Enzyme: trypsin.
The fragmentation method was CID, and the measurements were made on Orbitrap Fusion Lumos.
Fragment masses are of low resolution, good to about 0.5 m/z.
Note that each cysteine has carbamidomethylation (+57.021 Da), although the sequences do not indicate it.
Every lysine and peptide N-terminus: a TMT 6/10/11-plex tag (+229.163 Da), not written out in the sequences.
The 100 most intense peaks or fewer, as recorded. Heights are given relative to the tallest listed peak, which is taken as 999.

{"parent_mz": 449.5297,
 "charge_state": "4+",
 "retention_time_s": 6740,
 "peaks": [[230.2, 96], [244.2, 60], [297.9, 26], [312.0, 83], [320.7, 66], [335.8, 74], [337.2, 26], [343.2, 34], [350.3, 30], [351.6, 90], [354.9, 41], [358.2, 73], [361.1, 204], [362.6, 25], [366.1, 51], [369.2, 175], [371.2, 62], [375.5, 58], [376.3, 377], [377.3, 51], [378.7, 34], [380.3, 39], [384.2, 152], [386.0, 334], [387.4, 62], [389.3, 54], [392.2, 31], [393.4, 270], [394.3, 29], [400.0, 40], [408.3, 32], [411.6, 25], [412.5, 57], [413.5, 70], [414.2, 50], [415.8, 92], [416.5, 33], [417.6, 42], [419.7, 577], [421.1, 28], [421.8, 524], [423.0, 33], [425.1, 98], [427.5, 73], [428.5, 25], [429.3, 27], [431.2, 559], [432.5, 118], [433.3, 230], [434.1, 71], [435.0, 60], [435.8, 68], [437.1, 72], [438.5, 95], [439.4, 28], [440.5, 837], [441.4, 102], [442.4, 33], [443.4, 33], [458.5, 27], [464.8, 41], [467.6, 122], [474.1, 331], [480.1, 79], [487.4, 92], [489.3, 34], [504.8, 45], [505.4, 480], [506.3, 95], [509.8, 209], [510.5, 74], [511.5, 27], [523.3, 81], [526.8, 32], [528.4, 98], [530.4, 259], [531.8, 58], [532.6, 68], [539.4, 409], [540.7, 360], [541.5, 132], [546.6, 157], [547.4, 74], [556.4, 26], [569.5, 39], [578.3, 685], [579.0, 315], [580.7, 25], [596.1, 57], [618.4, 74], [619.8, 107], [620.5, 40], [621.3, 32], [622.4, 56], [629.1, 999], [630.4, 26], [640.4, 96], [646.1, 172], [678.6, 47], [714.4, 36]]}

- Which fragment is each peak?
  376.3 y1, 505.4 y2, 618.4 y3, 509.8 y6²⁺, 578.3 y7²⁺, 386.0 y7³⁺, 629.1 y8²⁺, 419.7 y8³⁺, 440.5 b2, 539.4 b3, 640.4 b4, 467.6 b6²⁺, 540.7 b7²⁺, 361.1 b7³⁺, 646.1 b9²⁺, 431.2 b9³⁺, 474.1 b10³⁺, 487.4 y2-H2O, 377.3 y1 iso1, 441.4 b2 iso1, 506.3 y2 iso1

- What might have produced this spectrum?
  1. PLVTHRFPLEK, probability 0.99